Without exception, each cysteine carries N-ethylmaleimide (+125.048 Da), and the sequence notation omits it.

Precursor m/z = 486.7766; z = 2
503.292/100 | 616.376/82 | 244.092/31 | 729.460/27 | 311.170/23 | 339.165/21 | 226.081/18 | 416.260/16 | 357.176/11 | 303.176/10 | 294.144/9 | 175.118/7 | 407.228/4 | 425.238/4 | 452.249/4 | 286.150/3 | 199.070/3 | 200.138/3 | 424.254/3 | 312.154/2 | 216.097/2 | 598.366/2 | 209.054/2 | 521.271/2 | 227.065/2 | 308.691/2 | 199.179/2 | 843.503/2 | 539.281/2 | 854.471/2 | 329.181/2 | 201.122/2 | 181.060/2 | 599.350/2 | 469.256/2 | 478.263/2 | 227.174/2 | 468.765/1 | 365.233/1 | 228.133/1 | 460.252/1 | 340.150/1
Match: ENILSIQR
Confidence: secure
PTMs: none
Formula: C41H73N13O14
Calculated monoisotopic mass: 971.5400 Da
Precursor error: -1.4 ppm
Explained intensity: 86%
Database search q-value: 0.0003
Neutral mass: 971.539 Da
Marked peaks:
- y(1), 175.118
- internal IL-CO, 199.179
- internal NI-CO, 200.138
- internal LS, 201.122
- a(2), 216.097
- b(2)-H2O, 226.081
- b(2)-NH3, 227.065
- internal IL, 227.174
- internal NI, 228.133
- b(2), 244.092
- y(2)-NH3, 286.150
- y(2), 303.176
- y(5) 2+, 308.691
- a(3), 329.181
- b(3)-H2O, 339.165
- b(3)-NH3, 340.150
- b(3), 357.176
- y(6) 2+, 365.233
- y(3), 416.260
- b(4)-H2O, 452.249
- prec-NH3 2+, 478.263
- y(4), 503.292
- b(5)-H2O, 539.281
- y(5)-H2O, 598.366
- y(5)-NH3, 599.350
- y(5), 616.376
- y(6), 729.460
- y(7), 843.503

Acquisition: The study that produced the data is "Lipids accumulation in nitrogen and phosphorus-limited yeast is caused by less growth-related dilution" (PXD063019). Species listed for the study: Yarrowia lipolytica and Rhodotorula toruloides. Recorded for this sample: strain: IFO0880; material: cells; method: label-free data-dependent acquisition, Orbitrap Fusion Lumos. Proteins were subjected to digestion with trypsin. MS2 fragmentation method: HCD.